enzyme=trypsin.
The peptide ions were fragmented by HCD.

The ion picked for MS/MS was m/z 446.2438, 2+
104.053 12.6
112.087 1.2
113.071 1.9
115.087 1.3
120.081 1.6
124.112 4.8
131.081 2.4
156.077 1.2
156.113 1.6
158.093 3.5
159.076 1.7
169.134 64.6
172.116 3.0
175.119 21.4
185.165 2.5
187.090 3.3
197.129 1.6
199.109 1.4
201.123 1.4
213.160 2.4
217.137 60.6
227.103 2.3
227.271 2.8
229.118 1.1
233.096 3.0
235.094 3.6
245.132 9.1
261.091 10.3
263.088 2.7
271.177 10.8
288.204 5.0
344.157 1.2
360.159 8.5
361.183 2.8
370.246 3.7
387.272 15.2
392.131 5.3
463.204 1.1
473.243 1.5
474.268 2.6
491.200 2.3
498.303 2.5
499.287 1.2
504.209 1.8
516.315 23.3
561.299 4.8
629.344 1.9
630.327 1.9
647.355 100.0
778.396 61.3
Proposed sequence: IMMEVIR
How sure: confident, 99%
PTMs: none | Elemental formula: C38H70N10O10S2 | Calculated monoisotopic mass: 890.4718 Da | Matched intensity: 78% | Residues the ladder does not order: none
Explained peaks:
- y1, 175.12
- y2, 288.20
- y3, 387.27
- y4, 516.32
- y5, 647.36
- y6, 778.40
- b2, 245.13
- y1-NH3, 158.09
- y2-NH3, 271.18
- y3-NH3, 370.25
- y4-H2O, 498.30
- y4-NH3, 499.29
- y5-H2O, 629.34
- y5-NH3, 630.33
- a2, 217.14
- int VI-CO, 185.17
- int EV-CO, 201.12
- int VI, 213.16
- int EV, 229.12
- int ME-CO, 233.10
- int MM-CO, 235.09
- int ME, 261.09
- int MM, 263.09
- int MEV, 360.16
- int MME, 392.13
- int MEVI, 473.24
- int MMEV, 491.20
- imm M, 104.05
- imm R-NH3, 112.09